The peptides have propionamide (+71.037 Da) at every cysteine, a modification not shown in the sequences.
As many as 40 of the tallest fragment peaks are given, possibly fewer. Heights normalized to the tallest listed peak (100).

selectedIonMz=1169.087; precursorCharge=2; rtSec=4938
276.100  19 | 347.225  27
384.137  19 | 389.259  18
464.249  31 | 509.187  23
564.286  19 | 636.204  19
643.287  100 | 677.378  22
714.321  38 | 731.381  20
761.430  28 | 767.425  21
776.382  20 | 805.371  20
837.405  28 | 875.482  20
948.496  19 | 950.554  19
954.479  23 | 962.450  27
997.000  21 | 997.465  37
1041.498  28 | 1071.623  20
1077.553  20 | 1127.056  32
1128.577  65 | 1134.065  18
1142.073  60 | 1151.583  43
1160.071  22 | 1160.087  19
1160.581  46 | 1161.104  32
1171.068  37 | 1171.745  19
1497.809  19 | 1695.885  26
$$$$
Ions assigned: none made
Putative peptide: unknown
Neutral mass: 2336.159 Da

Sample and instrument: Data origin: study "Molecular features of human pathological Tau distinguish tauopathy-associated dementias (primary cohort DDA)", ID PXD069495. This sample is of Homo sapiens origin. Experimental condition: material: cerebral cortex; clinical group: Alzheimer disease; extract: sarkosyl-insoluble fraction. Proteins were subjected to digestion with trypsin. MS/MS acquired on timsTOF Pro.